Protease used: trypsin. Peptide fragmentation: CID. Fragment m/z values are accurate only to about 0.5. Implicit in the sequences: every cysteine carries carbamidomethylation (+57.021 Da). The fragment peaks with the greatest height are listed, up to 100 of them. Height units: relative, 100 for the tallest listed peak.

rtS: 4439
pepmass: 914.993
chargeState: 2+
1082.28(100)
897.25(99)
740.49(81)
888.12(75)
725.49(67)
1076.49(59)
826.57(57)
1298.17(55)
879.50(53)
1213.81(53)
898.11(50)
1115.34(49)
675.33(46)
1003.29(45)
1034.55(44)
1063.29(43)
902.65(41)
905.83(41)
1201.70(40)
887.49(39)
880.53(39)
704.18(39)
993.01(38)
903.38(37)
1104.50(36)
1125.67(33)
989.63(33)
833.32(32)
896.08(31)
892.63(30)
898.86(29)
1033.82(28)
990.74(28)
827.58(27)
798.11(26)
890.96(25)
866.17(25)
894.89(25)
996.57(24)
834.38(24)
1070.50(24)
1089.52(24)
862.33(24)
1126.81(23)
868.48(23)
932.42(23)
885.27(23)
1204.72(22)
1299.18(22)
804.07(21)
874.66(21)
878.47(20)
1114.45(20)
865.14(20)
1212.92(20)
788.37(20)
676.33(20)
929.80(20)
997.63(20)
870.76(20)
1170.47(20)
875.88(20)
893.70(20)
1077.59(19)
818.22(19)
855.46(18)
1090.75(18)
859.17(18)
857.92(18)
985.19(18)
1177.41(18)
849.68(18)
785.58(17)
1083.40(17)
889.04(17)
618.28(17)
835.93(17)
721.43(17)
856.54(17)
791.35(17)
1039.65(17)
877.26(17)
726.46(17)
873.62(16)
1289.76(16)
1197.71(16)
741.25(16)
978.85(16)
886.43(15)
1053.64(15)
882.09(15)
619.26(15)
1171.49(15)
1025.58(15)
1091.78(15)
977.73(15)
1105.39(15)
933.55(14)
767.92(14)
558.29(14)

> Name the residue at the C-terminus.
Arginine, symbol R.

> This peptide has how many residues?
17 residues in total.

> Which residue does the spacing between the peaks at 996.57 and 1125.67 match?
The separation is 129.10, consistent with glutamate (E) at residue mass 129.04.

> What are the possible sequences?
SFDPSGLEVATPVLLQR, near certain

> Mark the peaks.
704.18 is b7, 725.49 is y6, 726.46 is y6 iso1, 740.49 is y14++, 826.57 is y7, 827.58 is y7 iso1, 833.32 is b8, 897.25 is y8, 898.11 is y8 iso1, 905.83 is precursor-H2O++, 932.42 is b9, 933.55 is b9 iso1, 996.57 is y9, 997.63 is y9 iso1, 1003.29 is b10, 1104.50 is b11, 1105.39 is b11 iso1, 1125.67 is y10, 1126.81 is y10 iso1, 1201.70 is b12

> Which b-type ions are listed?
b7, b8, b9, b10, b11 and b12.